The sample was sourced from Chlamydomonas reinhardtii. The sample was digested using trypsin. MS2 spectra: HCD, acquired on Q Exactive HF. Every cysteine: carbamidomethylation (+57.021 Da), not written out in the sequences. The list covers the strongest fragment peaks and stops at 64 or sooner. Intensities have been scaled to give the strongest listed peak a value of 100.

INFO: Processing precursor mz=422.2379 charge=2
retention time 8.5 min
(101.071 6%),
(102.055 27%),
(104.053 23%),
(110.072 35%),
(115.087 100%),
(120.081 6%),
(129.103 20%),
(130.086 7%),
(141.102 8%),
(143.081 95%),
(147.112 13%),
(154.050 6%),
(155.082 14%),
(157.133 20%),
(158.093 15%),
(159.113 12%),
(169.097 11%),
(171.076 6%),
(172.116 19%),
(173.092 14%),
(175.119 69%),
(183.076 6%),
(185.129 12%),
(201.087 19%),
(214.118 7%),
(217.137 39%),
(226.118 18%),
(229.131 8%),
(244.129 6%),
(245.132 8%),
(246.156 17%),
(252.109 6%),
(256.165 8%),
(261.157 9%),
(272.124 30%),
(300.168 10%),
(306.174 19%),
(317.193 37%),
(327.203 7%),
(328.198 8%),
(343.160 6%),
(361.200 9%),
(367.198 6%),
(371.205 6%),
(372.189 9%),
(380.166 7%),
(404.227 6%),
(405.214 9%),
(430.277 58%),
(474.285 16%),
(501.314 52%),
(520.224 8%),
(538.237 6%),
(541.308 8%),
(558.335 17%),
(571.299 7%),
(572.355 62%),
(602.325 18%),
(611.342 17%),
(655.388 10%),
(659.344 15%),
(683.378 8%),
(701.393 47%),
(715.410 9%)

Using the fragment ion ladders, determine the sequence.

For precursor m/z 422.2379 and charge 2+: neutral mass 842.461 Da.

The y ions, taken from the C-terminus, build up from water plus a proton (19.018):
y1 175.119: +156.101 = R
y2 246.156: +71.037 = A
y3 317.193: +71.037 = A
y4 430.277: +113.084 = L/I
y5 501.314: +71.037 = A
y6 572.355: +71.041 = A
y7 701.393: +129.038 = E
Between the last y ion and the whole peptide (MH+): 142.08 = a gap consistent with A + A

b fragments, read from the N-terminus, starting with one proton (1.007):
b2 143.081: +142.074 = a gap consistent with A + A
b3 272.124: +129.043 = E
b4 343.160: +71.036 = A

Sequence with mass gaps: [142.074 Da]EAALAAR. Mass does not tell L from I, so L stands for either.

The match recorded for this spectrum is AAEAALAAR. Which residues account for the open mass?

142.074 Da is AA, whose residues add up to 142.074.
Peptide mass: 842.461 Da (calculated).

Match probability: 0.99
Peak identities: 115.087 (a2), 143.081 (b2), 175.119 (y1), 572.355 (y6), 430.277 (y4), 501.314 (y5), 701.393 (y7), 317.193 (y3), 272.124 (b3), 102.055 (imm(E)), 157.133 (internal AL-28), 201.087 (internal AE), 246.156 (y2), 158.093 (y1-17), 173.092 (internal AE-28), 185.129 (internal AL), 300.168 (y3-17), 229.131 (y2-17), 256.165 (internal AAL), 683.378 (y7-18), 327.203 (internal AALA), 343.160 (b4), 183.076 (internal AE-18), 244.129 (a3)